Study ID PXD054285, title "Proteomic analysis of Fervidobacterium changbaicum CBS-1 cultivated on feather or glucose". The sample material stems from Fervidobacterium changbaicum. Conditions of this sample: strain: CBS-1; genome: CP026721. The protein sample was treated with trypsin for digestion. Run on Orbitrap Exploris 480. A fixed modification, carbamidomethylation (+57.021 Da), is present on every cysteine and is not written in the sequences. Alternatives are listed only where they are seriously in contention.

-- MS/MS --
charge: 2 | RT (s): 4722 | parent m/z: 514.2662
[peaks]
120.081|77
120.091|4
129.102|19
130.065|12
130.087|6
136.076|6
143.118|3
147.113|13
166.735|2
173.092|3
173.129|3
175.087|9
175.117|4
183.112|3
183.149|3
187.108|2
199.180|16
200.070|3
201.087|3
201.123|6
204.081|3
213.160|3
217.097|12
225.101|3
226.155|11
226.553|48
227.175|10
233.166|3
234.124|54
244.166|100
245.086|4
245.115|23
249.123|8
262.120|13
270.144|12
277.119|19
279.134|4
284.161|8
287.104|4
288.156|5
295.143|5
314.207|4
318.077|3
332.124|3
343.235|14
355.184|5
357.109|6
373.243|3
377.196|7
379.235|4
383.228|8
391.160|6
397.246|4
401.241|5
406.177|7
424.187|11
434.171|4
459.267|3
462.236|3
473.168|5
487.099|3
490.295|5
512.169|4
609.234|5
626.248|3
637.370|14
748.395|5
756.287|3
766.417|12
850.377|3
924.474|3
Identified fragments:
m/z 120.081: Imm-F
m/z 129.102: y1-H2O+
m/z 130.087: y1-NH3+
m/z 147.113: y1+
m/z 226.155: y2-H2O+
m/z 234.124: a2+
m/z 244.166: y2+
m/z 249.123: int(FE-CO)
m/z 262.120: b2+
m/z 277.119: int(FE)
m/z 295.143: int(FF)
m/z 343.235: y3+
m/z 391.160: b3+
m/z 406.177: int(FEF-H2O)
m/z 424.187: int(FEF)
m/z 490.295: y4+
m/z 637.370: y5+
m/z 748.395: y6-H2O+
m/z 766.417: y6+
Peptide call: NFEFFVPK
Assignment confidence: 0.99
Could also be: -
PTMs: none
Monoisotopic mass: 1026.5175 Da
Error: +0.4 ppm
Bond coverage: 6 of 7
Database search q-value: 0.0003
Cleavage: one end was not made by the enzyme